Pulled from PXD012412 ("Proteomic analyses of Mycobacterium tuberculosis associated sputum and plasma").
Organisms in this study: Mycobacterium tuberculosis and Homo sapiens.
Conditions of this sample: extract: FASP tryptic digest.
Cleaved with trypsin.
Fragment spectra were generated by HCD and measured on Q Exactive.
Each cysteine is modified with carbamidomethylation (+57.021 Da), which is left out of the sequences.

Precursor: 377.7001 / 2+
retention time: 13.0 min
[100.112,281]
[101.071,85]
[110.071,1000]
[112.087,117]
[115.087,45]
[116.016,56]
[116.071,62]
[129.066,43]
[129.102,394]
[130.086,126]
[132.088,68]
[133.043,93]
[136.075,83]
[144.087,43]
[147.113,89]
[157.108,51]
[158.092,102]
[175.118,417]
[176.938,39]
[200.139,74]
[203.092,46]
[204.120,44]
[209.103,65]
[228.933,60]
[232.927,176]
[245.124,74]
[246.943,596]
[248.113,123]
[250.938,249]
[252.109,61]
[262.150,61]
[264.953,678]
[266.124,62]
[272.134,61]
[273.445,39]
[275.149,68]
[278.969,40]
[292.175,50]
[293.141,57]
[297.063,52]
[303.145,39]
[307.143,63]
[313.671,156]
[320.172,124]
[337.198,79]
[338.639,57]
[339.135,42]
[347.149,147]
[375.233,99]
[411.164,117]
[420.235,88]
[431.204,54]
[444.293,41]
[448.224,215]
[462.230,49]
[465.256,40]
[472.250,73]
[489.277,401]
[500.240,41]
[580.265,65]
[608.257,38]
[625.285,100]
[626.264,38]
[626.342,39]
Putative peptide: GAHNLSR
ID confidence: 0.98
Formula: C30H51N13O10
Calculated monoisotopic mass: 753.3882 Da
Precursor error: -3.4 ppm
Bonds covered: 5 of 6
Protein: Neutrophil elastase (ELANE, P08246)
Protein's organism: Homo sapiens
Specificity: one end was not made by the enzyme
Stretches of unproven order: G1-A2
Peaks accounted for:
110.071 → Imm-H
175.118 → y1
489.277 → y4
313.671 → y5++
248.113 → b3-H2O
112.087 → Imm-R-NH3
158.092 → y1-NH3
375.233 → y3
101.071 → a2
245.124 → y2-NH3
472.250 → y4-NH3
266.124 → b3
262.150 → y2
157.108 → y1-H2O
129.066 → b2
626.342 → y5